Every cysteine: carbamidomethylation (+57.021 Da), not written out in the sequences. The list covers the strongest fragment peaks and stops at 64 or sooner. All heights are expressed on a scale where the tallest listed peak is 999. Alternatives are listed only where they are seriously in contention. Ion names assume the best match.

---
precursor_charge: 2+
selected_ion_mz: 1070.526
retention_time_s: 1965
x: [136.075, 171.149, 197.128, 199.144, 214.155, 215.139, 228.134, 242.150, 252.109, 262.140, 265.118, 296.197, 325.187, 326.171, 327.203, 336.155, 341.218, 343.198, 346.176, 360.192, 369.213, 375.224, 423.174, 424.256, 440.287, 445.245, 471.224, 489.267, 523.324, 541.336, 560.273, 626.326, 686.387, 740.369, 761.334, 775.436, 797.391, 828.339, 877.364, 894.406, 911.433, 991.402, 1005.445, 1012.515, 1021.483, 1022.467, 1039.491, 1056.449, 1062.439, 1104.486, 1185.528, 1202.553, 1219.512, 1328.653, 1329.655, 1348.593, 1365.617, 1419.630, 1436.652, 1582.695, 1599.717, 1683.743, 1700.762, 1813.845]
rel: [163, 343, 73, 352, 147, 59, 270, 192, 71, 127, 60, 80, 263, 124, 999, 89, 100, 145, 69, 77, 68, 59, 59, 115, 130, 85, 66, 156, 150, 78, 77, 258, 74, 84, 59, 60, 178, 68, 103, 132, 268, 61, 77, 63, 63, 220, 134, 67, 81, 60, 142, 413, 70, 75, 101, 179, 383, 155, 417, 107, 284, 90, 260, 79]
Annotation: 262.140 -> y2, 375.224 -> y3, 489.267 -> y4, 626.326 -> y5, 740.369 -> y6, 797.391 -> y7, 911.433 -> y8, 1039.491 -> y9, 1202.553 -> y10, 1365.617 -> y11, 1436.652 -> y12, 1599.717 -> y13, 1700.762 -> y14, 1813.845 -> y15, 199.144 -> b2, 327.203 -> b3, 440.287 -> b4, 541.336 -> b5, 775.436 -> b7, 894.406 -> y8-NH3, 1021.483 -> y9-H2O, 1022.467 -> y9-NH3, 1185.528 -> y10-NH3, 1348.593 -> y11-NH3, 1419.630 -> y12-NH3, 1582.695 -> y13-NH3, 1683.743 -> y14-NH3, 523.324 -> b5-H2O, 686.387 -> b6-H2O, 171.149 -> a2, 197.128 -> int(LT-H2O), 214.155 -> int(QL-CO), 215.139 -> int(LT), 228.134 -> int(VQ), 242.150 -> int(QL), 252.109 -> int(NH), 265.118 -> int(TY), 325.187 -> int(QLT-H2O), 336.155 -> int(TYA), 341.218 -> int(VQL), 343.198 -> int(QLT), 423.174 -> int(NGNH), 136.075 -> Y immonium
Peptide: VVQLTYAYYQNGNHNIDK - 0.99
Modifications: none; Molecular formula: C96H142N26O30; Theoretical neutral mass: 2139.0385 Da; Matched intensity: 83%; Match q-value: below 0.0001; Neutral mass: 2139.037 Da; Order not fixed by the main ion series: D17-K18

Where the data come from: The specimen is from Prevotella intermedia ATCC 25611 = DSM 20706. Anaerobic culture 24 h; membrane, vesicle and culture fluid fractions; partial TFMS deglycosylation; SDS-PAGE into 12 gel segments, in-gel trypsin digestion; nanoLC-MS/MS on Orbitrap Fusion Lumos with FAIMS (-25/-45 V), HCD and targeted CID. The sample: strain: ATCC 25611; medium: brain-heart infusion and tryptic soy broth with hemin, vitamin K and cysteine; time: 24 h growth. Cleavage enzyme: trypsin. Run on Orbitrap Fusion Lumos.